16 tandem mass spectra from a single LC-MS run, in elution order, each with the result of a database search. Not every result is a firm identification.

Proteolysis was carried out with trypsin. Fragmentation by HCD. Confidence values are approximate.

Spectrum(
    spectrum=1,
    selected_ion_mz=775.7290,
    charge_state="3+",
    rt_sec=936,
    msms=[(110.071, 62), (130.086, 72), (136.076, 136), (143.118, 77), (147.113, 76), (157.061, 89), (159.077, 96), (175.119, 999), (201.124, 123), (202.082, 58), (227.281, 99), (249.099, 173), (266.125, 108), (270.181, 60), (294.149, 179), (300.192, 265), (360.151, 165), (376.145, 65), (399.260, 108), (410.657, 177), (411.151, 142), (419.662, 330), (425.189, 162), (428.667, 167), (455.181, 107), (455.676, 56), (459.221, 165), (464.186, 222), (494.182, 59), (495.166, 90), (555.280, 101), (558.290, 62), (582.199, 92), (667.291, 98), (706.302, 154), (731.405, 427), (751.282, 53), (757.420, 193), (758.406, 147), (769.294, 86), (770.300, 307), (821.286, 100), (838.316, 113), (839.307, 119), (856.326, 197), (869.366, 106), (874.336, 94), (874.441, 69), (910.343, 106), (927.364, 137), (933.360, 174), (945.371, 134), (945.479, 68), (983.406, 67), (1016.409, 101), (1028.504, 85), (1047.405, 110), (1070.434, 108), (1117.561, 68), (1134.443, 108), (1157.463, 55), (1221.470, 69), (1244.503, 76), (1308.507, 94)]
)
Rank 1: GLVVEAHHHEVATAGQNEVATR
Confidence in the match: very likely
Modifications: none
Bond coverage: 6 of 21
Peak assignments:
110.071,immonium H
143.118,a2
175.119,y1
270.181,b3
555.280,b10++
558.290,y5-NH3
874.441,y8
945.479,y9
1028.504,y19++
1117.561,y11

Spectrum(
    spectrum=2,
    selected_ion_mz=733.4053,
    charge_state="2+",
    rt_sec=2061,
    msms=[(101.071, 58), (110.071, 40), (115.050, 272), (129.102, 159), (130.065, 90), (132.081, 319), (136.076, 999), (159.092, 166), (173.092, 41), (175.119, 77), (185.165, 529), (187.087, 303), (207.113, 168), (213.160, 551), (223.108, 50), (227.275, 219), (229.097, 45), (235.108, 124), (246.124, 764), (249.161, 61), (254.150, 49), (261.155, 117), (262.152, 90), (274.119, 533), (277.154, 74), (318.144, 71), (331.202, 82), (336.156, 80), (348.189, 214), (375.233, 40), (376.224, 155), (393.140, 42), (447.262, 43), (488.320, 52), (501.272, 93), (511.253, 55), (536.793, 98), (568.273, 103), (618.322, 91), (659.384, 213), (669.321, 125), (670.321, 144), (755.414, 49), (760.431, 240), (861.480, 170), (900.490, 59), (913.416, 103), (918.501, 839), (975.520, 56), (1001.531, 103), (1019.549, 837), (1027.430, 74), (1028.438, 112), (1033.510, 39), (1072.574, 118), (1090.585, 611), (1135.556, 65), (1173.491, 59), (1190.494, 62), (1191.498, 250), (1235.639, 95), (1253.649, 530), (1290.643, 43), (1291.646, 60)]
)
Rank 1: VLYATGTTGNLISR
Confidence in the match: near certain
Modifications: none
Bond coverage: 11 of 13
Peak assignments:
136.076,immonium Y
173.092,AT internal
175.119,y1
185.165,a2
207.113,YA-CO internal
213.160,b2
235.108,YA internal
249.161,LY-CO internal
262.152,y2
277.154,LY internal
318.144,YAT-H2O internal
336.156,YAT internal
375.233,y3
376.224,b3
447.262,b4
488.320,y4
501.272,y10-H2O++
536.793,y11-H2O++
618.322,y12-H2O++
659.384,y6
760.431,y7
861.480,y8
900.490,y9-H2O
918.501,y9
1001.531,y10-H2O
1019.549,y10
1072.574,y11-H2O
1090.585,y11
1235.639,y12-H2O
1253.649,y12

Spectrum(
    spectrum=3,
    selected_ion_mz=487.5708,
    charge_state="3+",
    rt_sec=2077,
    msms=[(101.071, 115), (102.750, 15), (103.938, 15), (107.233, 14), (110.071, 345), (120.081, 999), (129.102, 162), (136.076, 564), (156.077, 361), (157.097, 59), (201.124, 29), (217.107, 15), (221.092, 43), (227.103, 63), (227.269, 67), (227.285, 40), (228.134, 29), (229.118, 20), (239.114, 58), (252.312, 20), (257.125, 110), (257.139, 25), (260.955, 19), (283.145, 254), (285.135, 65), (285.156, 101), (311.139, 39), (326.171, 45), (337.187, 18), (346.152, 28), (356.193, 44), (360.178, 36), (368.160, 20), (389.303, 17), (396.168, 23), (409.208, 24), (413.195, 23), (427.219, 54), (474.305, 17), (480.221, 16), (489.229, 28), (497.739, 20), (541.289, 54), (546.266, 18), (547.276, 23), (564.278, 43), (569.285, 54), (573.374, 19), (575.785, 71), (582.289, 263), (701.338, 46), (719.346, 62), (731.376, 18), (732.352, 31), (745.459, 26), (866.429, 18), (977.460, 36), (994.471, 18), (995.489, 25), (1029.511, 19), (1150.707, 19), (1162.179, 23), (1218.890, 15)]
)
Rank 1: FYGVQFHPEVTH
Confidence in the match: near certain
Modifications: none
Bond coverage: 8 of 11
Peak assignments:
101.071,immonium Q
110.071,immonium H
120.081,immonium F
129.102,GV-CO internal
136.076,immonium Y
156.077,y1
157.097,GV internal
201.124,VT internal
221.092,YG internal
227.103,PE internal
228.134,VQ internal
229.118,EV internal
239.114,y2-H2O
257.125,y2
257.139,FH-CO internal
283.145,a2
285.135,FH internal
285.156,GVQ internal
311.139,b2
326.171,PEV internal
356.193,y3
360.178,y6++
368.160,b3
413.195,QFH internal
427.219,PEVT internal
480.221,b8-NH3++
489.229,y8-NH3++
497.739,y8++
547.276,y9++
564.278,y5-H2O
575.785,y10++
582.289,y5
701.338,y6-H2O
719.346,y6
994.471,y8

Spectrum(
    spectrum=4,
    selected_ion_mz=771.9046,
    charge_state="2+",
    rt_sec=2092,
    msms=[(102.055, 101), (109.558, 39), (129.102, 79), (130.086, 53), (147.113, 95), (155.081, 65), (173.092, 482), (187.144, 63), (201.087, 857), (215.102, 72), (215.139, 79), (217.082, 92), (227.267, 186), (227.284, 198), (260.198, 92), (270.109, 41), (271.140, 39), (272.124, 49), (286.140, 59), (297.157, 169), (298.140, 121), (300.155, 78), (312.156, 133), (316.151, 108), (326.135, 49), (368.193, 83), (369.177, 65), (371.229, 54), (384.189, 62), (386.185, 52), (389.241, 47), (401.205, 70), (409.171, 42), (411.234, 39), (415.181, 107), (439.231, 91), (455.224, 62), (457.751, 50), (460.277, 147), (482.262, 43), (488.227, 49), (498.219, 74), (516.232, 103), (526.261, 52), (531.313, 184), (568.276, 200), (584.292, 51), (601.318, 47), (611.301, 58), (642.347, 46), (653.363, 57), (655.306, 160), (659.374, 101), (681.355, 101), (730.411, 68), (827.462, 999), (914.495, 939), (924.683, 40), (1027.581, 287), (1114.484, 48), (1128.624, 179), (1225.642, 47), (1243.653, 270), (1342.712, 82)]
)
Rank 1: AEVDTLSPAQAAELK
Confidence in the match: near certain
Modifications: none
Bond coverage: 13 of 14
Peak assignments:
102.055,immonium E
129.102,y1-H2O
130.086,y1-NH3
147.113,y1
173.092,a2
187.144,TL-CO internal
201.087,b2
215.102,VD internal
215.139,TL internal
217.082,DT internal
260.198,y2
271.140,AQA internal
272.124,AAE internal
297.157,PAQ internal
298.140,VDT-H2O internal
300.155,b3
316.151,VDT internal
368.193,PAQA internal
371.229,y3-H2O
384.189,SPAQ internal
389.241,y3
415.181,b4
439.231,PAQAA internal
457.751,y9++
460.277,y4
498.219,b5-H2O
516.232,b5
531.313,y5
568.276,PAQAAE internal
611.301,b6-H2O
642.347,y6-NH3
659.374,y6
730.411,y7
827.462,y8
914.495,y9
1027.581,y10
1128.624,y11
1225.642,y12-H2O
1243.653,y12
1342.712,y13

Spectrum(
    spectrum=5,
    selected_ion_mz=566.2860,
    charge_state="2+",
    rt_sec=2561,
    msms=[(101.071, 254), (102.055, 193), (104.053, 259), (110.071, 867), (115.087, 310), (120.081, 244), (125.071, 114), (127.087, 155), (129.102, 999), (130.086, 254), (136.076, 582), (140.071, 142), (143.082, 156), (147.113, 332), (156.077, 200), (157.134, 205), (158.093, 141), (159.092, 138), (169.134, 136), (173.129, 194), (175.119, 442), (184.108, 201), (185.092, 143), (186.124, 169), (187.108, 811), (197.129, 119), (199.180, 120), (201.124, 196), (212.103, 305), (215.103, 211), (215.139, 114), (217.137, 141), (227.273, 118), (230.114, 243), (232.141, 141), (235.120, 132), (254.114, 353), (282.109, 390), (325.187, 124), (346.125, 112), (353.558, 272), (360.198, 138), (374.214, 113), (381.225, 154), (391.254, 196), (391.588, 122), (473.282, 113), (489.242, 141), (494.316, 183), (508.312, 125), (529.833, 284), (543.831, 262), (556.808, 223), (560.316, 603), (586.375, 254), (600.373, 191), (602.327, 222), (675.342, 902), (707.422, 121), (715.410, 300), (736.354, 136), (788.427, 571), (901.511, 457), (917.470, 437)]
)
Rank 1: DVSDLLDQAR
Confidence in the match: very likely
Modifications: none
Bond coverage: 6 of 9
Peak assignments:
101.071,immonium Q
158.093,y1-NH3
175.119,y1
187.108,a2
215.103,b2
374.214,y3
489.242,y4
602.327,y5
715.410,y6
917.470,y8

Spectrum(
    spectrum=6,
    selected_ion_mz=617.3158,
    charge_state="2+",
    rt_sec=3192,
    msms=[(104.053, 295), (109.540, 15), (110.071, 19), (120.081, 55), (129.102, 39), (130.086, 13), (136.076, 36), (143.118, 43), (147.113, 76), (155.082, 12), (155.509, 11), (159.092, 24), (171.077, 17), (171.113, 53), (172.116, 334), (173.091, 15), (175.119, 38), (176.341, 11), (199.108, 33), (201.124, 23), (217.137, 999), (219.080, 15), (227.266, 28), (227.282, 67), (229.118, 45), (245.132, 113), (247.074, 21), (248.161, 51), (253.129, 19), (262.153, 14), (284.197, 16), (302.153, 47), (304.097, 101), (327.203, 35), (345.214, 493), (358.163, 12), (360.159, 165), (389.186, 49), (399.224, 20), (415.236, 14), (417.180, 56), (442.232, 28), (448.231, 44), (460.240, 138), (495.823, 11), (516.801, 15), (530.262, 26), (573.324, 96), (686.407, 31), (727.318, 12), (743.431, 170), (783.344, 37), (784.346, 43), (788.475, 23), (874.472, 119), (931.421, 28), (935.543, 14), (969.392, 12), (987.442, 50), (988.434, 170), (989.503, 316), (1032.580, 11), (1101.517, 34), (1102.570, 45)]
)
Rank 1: MIDMGILDPTK
Confidence in the match: near certain
Modifications: none
Bond coverage: 9 of 10
Peak assignments:
104.053,immonium M
129.102,y1-H2O
130.086,y1-NH3
143.118,GI-CO internal
147.113,y1
171.113,GI internal
199.108,PT internal
201.124,ID-CO internal
217.137,a2
219.080,DM-CO internal
229.118,ID internal
245.132,b2
247.074,DM internal
248.161,y2
284.197,GIL internal
302.153,MGI internal
304.097,DMG internal
327.203,y3-H2O
345.214,y3
360.159,b3
399.224,GILD internal
415.236,MGIL internal
417.180,IDMG internal
442.232,y4-H2O
460.240,y4
573.324,y5
686.407,y6
743.431,y7
874.472,y8
989.503,y9

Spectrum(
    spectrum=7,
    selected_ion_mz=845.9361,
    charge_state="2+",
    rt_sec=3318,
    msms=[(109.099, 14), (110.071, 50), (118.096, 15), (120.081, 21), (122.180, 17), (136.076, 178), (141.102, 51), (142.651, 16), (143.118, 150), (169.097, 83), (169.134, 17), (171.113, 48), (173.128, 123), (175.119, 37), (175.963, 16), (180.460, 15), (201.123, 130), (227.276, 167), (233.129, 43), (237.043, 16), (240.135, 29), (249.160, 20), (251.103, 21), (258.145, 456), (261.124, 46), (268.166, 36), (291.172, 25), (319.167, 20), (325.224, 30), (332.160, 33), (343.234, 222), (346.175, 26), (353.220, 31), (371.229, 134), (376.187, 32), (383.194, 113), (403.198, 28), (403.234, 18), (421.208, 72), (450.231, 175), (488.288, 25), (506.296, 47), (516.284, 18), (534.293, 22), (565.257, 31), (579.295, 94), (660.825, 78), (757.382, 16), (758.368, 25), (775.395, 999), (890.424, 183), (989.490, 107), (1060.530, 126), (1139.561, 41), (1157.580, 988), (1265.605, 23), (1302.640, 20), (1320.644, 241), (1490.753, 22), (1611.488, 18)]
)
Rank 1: SLGIYPAVDPLDSTSR
Confidence in the match: near certain
Modifications: none
Bond coverage: 11 of 15
Peak assignments:
136.076,immonium Y
141.102,PA-CO internal
143.118,LG-CO internal
169.097,PA internal
171.113,LG internal
173.128,a2
175.119,y1
201.123,b2
233.129,YP-CO internal
240.135,b3-H2O
258.145,b3
261.124,YP internal
268.166,PAV internal
332.160,YPA internal
343.234,a4
346.175,y3-NH3
353.220,b4-H2O
371.229,b4
383.194,PAVD internal
450.231,y4
506.296,a5
516.284,b5-H2O
534.293,b5
565.257,y5
579.295,y11++
660.825,y12++
757.382,y7-H2O
758.368,y7-NH3
775.395,y7
890.424,y8
989.490,y9
1060.530,y10
1139.561,y11-H2O
1157.580,y11
1302.640,y12-H2O
1320.644,y12
1490.753,y14

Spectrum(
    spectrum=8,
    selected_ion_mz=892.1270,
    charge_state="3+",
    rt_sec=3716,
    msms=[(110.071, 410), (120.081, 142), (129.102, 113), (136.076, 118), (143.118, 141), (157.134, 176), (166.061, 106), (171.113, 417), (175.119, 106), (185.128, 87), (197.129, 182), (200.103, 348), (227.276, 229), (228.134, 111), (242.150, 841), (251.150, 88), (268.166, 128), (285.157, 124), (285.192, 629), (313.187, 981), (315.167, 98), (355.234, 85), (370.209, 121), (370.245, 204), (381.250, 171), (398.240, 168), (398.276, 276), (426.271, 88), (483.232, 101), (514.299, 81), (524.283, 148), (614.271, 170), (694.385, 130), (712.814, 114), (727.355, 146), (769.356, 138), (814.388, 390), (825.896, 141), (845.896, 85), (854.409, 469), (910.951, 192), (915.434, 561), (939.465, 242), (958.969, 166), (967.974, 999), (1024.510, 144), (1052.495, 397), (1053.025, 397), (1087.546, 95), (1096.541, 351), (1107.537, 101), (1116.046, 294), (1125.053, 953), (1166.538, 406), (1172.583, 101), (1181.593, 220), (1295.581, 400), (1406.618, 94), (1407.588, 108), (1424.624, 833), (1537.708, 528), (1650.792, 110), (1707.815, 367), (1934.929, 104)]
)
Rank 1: IGAAIGSGIGGLGLIEENHTSLMN(-17.03)GGPR
Confidence in the match: likely
Peak assignments:
110.071,immonium H
143.118,a2
157.134,AI-CO internal
171.113,b2
175.119,y1
185.128,AI internal
200.103,GAA internal
228.134,GIG internal
242.150,b3
285.157,GIGG internal
285.192,a4
313.187,b4
315.167,IGSG internal
398.276,a5
426.271,b5
483.232,y5
614.271,y6
712.814,y13++
727.355,y7
769.356,y14++
814.388,y8
825.896,y15++
845.896,y16-NH3++
854.409,y16++
910.951,y17++
915.434,y9
939.465,y18++
958.969,y19-H2O++
967.974,y19++
1024.510,y20++
1052.495,y10
1053.025,y21++
1096.541,y22++
1116.046,y23-H2O++
1125.053,y23++
1166.538,y11
1172.583,y24-H2O++
1181.593,y24++
1295.581,y12
1406.618,y13-H2O
1407.588,y13-NH3
1424.624,y13
1537.708,y14
1650.792,y15
1707.815,y16
1934.929,y19

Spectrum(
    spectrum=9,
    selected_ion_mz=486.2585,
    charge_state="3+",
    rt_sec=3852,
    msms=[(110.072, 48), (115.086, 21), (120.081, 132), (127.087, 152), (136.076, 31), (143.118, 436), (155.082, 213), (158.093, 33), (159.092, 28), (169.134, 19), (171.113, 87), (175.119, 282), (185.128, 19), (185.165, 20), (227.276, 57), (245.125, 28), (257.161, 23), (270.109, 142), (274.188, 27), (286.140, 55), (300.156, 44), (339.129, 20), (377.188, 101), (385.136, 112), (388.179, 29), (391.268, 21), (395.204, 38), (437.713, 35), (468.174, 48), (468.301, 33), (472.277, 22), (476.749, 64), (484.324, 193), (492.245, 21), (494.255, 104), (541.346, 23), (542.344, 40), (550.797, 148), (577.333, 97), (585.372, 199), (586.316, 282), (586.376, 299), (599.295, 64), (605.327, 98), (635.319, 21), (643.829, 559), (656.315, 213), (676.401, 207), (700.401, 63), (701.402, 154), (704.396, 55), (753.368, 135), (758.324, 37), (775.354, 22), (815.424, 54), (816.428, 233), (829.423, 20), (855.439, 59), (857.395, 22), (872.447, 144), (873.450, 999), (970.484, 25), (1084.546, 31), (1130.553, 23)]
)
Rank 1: no reliable match

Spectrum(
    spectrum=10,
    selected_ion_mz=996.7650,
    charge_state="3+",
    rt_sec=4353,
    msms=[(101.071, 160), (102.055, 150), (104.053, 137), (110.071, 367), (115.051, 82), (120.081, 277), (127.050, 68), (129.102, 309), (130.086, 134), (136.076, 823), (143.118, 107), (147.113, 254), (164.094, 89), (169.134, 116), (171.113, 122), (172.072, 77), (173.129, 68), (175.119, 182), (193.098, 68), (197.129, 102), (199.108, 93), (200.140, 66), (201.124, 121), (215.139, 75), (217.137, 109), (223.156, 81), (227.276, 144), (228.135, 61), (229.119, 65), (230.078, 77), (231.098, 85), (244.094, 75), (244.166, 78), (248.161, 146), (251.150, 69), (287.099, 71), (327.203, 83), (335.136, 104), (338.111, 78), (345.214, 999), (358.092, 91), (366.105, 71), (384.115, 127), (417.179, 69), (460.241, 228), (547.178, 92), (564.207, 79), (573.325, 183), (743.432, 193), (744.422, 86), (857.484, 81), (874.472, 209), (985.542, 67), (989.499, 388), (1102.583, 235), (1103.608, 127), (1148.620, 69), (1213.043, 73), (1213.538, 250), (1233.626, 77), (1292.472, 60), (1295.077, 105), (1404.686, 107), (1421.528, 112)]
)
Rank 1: GGDGNYGYNAATEEYGNMIDMGILDPTK plus a sodium ion in place of a proton (+21.982 Da), site not determined
Confidence in the match: very likely
Peak assignments:
102.055,immonium E
104.053,immonium M
115.051,b2
129.102,y1-H2O
130.086,y1-NH3
136.076,immonium Y
143.118,GI-CO internal
147.113,y1
171.113,GI internal
172.072,GN internal
199.108,PT internal
201.124,ID-CO internal
229.119,ID internal
230.078,b3
248.161,y2
287.099,b4
327.203,y3-H2O
335.136,GNY internal
345.214,y3
384.115,b5-NH3
417.179,IDMG internal
460.241,y4
547.178,b6-NH3
564.207,b6
573.325,y5
743.432,y7
874.472,y8
989.499,y9
1102.583,y10
1213.043,y22++
1233.626,y11
1292.472,b13
1404.686,y13
1421.528,b14

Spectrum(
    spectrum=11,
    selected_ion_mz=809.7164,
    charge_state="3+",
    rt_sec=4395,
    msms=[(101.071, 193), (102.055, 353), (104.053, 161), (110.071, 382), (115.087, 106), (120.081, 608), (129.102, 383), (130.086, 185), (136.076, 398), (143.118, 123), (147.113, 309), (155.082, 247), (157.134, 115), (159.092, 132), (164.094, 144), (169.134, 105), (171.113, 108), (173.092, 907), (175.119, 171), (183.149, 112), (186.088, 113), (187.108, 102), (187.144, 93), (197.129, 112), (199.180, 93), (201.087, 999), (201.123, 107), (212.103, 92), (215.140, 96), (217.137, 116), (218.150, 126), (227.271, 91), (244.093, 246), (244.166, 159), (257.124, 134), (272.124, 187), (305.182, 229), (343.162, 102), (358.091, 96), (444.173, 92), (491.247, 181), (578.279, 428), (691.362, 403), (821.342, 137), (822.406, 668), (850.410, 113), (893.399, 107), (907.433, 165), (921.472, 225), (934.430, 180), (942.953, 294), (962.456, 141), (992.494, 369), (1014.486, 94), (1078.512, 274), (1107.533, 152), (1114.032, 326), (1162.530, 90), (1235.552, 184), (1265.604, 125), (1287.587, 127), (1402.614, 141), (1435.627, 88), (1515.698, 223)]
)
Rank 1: AEAGDVANAILDGTDAVMLSGESAK plus a sodium ion in place of a proton (+21.982 Da), site not determined
Confidence in the match: toss-up
Close rivals: AEAGDVANAIIDGTDAVMLSGESAK + a sodium ion in place of a proton (+21.982 Da) (site open) - toss-up
These differ only by I and L, which have the same mass.
Peak assignments (top candidate):
102.055,immonium E
104.053,immonium M
129.102,y1-H2O
130.086,y1-NH3
143.118,VA-CO internal
147.113,y1
171.113,VA internal
173.092,a2
186.088,AN internal
201.087,b2
201.123,y2-NH3
218.150,y2
244.093,AGD internal
257.124,ANA internal
272.124,b3
305.182,y3
343.162,AGDV internal
444.173,b5
491.247,y5
578.279,y6
691.362,y7
822.406,y8
850.410,y17++
907.433,y18++
921.472,y9
942.953,y19++
1078.512,y22++
1107.533,y11
1114.032,y23++
1162.530,b12
1265.604,y13
1402.614,y14
1435.627,b15
1515.698,y15

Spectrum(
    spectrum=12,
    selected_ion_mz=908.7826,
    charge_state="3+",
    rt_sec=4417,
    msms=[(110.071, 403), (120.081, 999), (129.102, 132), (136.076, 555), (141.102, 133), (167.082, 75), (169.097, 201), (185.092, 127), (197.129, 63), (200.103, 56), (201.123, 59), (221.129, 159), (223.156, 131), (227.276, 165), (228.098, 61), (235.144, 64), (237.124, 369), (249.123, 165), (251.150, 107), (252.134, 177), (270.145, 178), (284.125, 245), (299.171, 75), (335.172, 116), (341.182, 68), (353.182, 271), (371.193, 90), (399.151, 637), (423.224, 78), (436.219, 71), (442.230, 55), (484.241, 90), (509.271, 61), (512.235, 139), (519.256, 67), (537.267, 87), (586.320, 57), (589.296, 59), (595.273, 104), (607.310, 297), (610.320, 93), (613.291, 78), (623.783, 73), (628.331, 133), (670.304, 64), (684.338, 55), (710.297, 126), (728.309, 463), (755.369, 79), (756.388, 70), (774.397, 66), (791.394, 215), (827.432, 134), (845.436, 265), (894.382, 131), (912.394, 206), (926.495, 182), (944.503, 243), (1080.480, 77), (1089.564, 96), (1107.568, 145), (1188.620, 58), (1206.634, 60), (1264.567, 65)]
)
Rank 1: TGSITSVQAVYVPADDLTDPSPATTFA
Confidence in the match: very likely
Modifications: none
Bond coverage: 8 of 26
Peak assignments:
120.081,immonium F
136.076,immonium Y
141.102,PA-CO internal
167.082,PS-H2O internal
169.097,PA internal
185.092,PS internal
197.129,VP internal
200.103,QA internal
201.123,SI internal
221.129,TF-CO internal
228.098,b3-H2O
237.124,y2
249.123,TF internal
252.134,PAT-H2O internal
270.145,PAT internal
284.125,PAD internal
299.171,VQA internal
341.182,b4-H2O
353.182,PSPA internal
371.193,PATT internal
399.151,PADD internal
442.230,b5-H2O
512.235,PADDL internal
589.296,y6-H2O
607.310,y6
628.331,b7-H2O
756.388,b8-H2O
774.397,b8
791.394,y8
827.432,b9-H2O
845.436,b9
926.495,b10-H2O
944.503,b10
1089.564,b11-H2O
1107.568,b11
1188.620,b12-H2O
1206.634,b12

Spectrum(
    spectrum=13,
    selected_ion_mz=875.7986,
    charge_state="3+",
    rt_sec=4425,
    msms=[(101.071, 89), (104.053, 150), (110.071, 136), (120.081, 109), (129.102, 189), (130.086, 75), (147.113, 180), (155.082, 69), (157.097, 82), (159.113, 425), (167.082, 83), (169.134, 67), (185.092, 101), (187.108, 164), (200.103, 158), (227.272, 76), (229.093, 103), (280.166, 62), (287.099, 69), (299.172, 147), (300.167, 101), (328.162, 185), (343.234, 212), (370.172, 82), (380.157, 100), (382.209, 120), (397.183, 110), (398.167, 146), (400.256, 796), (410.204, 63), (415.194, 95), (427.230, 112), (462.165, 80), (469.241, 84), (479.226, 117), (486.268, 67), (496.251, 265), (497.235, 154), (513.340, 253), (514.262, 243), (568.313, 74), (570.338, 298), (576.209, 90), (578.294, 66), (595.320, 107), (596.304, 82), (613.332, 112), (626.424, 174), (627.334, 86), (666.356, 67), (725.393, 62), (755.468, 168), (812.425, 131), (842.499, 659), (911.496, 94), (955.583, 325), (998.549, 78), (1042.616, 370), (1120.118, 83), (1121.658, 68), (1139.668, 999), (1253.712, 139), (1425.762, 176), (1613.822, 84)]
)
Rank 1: SVGGNVVAQVTGMGDNPSLSELIGPVK
Confidence in the match: very likely
Modifications: none
Bond coverage: 19 of 26
Peak assignments:
101.071,immonium Q
104.053,immonium M
129.102,y1-H2O
130.086,y1-NH3
147.113,y1
155.082,GP internal
157.097,VG internal
159.113,a2
167.082,PS-H2O internal
185.092,PS internal
187.108,b2
200.103,AQ internal
229.093,GGN internal
287.099,GDN internal
299.172,VAQ internal
328.162,VGGN internal
343.234,y3
397.183,b5-H2O
398.167,b5-NH3
400.256,y4
415.194,b5
486.268,a6
496.251,b6-H2O
497.235,b6-NH3
513.340,y5
514.262,b6
570.338,y11++
595.320,b7-H2O
596.304,b7-NH3
613.332,b7
626.424,y6
627.334,PSLSEL internal
666.356,b8-H2O
755.468,y7
812.425,b9
842.499,y8
911.496,b10
955.583,y9
1042.616,y10
1121.658,y11-H2O
1139.668,y11
1253.712,y12
1425.762,y14
1613.822,y16

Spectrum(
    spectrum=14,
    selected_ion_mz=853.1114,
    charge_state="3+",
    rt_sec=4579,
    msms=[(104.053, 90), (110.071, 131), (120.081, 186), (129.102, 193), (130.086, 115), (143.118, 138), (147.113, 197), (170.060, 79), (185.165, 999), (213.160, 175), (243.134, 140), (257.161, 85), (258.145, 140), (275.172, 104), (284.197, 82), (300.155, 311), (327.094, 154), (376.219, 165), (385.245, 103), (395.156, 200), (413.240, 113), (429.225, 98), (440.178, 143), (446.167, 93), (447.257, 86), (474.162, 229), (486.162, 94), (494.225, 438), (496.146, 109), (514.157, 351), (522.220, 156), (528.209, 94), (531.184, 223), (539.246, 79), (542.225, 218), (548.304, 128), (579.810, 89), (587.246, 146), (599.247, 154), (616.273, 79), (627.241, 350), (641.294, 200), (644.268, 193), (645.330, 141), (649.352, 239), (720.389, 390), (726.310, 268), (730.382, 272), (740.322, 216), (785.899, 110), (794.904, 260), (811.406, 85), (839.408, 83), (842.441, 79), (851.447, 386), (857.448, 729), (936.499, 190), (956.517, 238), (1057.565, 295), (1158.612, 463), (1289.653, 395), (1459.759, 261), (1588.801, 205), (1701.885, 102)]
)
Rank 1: VIN(-17.03)DNFGIIEGLMTTVHATTATQK
Confidence in the match: long shot
Close rivals: VINDN(-17.03)FGIIEGLMTTVHATTATQK - long shot
Too few site-determining ions to place the modification firmly.
Peak assignments (top candidate):
104.053,immonium M
110.071,immonium H
120.081,immonium F
129.102,y1-H2O
130.086,y1-NH3
147.113,y1
185.165,a2
213.160,b2
243.134,IE internal
257.161,y2-H2O
258.145,y2-NH3
275.172,y2
284.197,GII internal
300.155,IEG internal
327.094,N(-17.03)DN internal
376.219,y3
413.240,GIIE internal
429.225,y8++
440.178,IN(-17.03)DN internal
447.257,y4
474.162,N(-17.03)DNF internal
522.220,b5-NH3
539.246,b5
548.304,y5
579.810,y11++
645.330,y12++
649.352,y6
720.389,y7
726.310,b7-NH3
730.382,y14++
785.899,y15-H2O++
794.904,y15++
842.441,y16-H2O++
851.447,y16++
857.448,y8
936.499,y18++
956.517,y9
1057.565,y10
1158.612,y11
1289.653,y12
1459.759,y14
1588.801,y15
1701.885,y16

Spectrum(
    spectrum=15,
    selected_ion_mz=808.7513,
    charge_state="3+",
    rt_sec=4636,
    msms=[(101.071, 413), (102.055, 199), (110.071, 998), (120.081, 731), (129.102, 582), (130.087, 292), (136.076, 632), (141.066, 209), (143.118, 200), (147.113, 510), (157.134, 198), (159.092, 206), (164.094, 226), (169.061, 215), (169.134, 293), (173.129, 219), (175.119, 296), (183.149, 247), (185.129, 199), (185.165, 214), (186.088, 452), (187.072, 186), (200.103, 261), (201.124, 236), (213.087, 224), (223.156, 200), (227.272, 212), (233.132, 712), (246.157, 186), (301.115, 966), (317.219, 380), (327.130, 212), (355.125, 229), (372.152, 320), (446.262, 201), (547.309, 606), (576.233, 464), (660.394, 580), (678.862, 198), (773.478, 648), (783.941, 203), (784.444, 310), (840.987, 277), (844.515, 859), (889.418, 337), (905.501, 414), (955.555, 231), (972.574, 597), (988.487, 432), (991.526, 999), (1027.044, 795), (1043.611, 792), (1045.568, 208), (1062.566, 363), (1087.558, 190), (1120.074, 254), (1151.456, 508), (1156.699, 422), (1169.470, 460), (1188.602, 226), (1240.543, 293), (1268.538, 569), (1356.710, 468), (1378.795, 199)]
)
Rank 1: none found

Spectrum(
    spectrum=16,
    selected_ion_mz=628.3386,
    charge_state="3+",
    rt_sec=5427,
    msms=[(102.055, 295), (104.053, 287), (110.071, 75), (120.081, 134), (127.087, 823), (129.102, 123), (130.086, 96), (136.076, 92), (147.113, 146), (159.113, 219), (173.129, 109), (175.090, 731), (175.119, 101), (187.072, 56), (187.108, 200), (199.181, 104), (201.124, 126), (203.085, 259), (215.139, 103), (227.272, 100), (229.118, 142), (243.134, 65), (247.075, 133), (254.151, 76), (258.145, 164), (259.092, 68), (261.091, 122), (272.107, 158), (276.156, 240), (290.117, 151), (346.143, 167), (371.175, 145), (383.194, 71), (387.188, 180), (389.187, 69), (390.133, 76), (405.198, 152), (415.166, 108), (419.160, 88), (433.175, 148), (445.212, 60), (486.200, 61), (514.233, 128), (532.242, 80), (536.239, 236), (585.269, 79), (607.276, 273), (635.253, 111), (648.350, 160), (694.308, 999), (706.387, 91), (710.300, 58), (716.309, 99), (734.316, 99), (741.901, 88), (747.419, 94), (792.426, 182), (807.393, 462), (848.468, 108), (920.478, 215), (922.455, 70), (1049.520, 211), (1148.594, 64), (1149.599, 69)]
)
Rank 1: EGITATDLVLTVTQMLR + a sodium ion in place of a proton (+21.982 Da) (site open)
Confidence in the match: likely
Peak assignments:
102.055,a1
104.053,immonium M
175.119,y1
187.072,b2
383.194,b4-H2O
648.350,y5
706.387,y12++
710.300,b7
741.901,y13++
747.419,y6
792.426,y14++
848.468,y7
922.455,b9